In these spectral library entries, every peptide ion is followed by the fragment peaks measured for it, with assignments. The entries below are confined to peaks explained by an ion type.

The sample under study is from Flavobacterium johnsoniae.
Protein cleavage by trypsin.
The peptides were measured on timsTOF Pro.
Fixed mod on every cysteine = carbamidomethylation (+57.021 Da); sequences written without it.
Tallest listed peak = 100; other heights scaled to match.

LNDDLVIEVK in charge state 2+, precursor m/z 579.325
375.228	16	y3
441.164	51	b4-NH3
458.187	68	b4
488.303	88	y4
570.815	16	p-NH3++
587.376	93	y5
700.463	80	y6
815.484	93	y7
912.505	12	y8-H2O
930.508	86	y8
1027.538	30	y9-NH3
1044.562	100	y9
How sure: 0.99